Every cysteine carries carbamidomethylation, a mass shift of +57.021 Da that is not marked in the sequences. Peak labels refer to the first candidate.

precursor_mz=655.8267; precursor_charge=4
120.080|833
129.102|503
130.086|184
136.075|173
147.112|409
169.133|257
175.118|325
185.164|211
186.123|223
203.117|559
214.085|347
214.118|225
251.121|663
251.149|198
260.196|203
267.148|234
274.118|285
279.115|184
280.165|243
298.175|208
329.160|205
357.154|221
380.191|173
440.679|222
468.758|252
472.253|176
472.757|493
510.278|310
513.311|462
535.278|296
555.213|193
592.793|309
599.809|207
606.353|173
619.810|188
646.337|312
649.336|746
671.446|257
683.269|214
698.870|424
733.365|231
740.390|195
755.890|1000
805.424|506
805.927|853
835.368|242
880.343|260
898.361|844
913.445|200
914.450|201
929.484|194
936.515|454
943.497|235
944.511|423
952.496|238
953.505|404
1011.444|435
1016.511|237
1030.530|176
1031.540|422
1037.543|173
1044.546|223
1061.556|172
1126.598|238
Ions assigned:
| m/z | ion |
|---|---|
| 129.102 | y1-H2O |
| 130.086 | y1-NH3 |
| 147.112 | y1 |
| 260.196 | y2 |
| 380.191 | y6++ |
| 440.679 | b10-H2O++ |
| 535.278 | y9++ |
| 555.213 | b6 |
| 592.793 | y10++ |
| 649.336 | y11++ |
| 683.269 | b7 |
| 698.870 | y12++ |
| 755.890 | y13++ |
| 805.424 | y14++ |
| 805.927 | y14++ 13C |
| 880.343 | b10-H2O |
| 898.361 | b10 |
| 913.445 | y8 |
| 914.450 | y8 13C |
| 1011.444 | b11 |
What it could be: {"N(deam)SSGHAQGSAIVNVLDRPGPCQNLK": "95%"}
Mods: deamidation on N1
Mass error: -1.8 ppm
Explained intensity: 39%
Source protein: Titin (TTN, Q8WZ42)
Location: 18912-18936
Taxon: Homo sapiens
Residues the ladder does not order: N1-A6, G8-A10, P18-G19, P20-N23

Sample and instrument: The sample was sourced from Homo sapiens. Peptides were generated by digestion with trypsin. The technique used to fragment the peptides was HCD.